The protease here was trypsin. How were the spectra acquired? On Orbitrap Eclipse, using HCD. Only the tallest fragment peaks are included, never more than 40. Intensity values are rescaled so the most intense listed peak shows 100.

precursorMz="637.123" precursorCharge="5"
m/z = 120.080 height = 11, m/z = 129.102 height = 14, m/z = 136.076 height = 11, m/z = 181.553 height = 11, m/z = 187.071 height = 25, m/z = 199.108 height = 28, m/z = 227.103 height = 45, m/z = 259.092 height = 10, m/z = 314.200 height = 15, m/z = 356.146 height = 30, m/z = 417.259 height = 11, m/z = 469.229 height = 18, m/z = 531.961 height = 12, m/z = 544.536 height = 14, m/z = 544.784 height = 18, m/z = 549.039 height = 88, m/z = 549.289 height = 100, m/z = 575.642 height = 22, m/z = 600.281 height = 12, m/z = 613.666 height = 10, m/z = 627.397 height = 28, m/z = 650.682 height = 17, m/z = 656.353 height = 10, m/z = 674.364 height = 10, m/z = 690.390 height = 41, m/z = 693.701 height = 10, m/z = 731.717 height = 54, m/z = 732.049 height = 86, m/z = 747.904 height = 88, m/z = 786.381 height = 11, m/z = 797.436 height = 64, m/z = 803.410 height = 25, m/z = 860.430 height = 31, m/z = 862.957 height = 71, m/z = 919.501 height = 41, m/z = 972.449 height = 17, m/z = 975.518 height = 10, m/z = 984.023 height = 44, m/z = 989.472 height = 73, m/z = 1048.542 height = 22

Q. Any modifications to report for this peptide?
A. No, there is none to report.

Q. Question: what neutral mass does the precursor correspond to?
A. 3180.579 Da, obtained as 5 × (m/z − 1.00728).

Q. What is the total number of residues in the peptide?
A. Residues: 27.

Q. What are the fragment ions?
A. 417.259 (y3 +KNR), 627.397 (y5 +PL), 314.200 (y5(2+)), 690.390 (y11(2+)), 747.904 (y12(2+) +D), 797.436 (y13(2+) +V), 531.961 (y13(3+)), 862.957 (y14(2+) +M), 575.642 (y14(3+)), 919.501 (y15(2+) +L), 984.023 (y16(2+) +E), 656.353 (y16(3+)), 1048.542 (y17(2+) +E), 731.717 (y18(3+) +P), 674.364 (b6), 803.410 (b7 +E), 860.430 (b8 +G), 989.472 (b9 +E), 975.518 (y16-17(2+)), 786.381 (b7-17), 972.449 (b9-17), 187.071 (int. GE), 199.108 (int. EP-28), 227.103 (int. EP), 259.092 (int. EE), 356.146 (int. EPE), 469.229 (int. PEEL), 120.080 (immonium F), 732.049 (y18(3+) isotope)

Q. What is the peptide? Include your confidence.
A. KLNFNGEGEPEELMVDNWRPAQPLKNR
Est. probability: 0.99

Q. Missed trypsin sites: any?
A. Yes; the enzyme missed 2, after K1 and K25.

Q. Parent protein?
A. Carbonic anhydrase 2 (CA2, P00918), residues 227 to 253.

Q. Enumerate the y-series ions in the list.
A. y3, y5, y11, y12, y13, y14, y15, y16, y17 and y18.

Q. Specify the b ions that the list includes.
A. b6, b7, b8 and b9.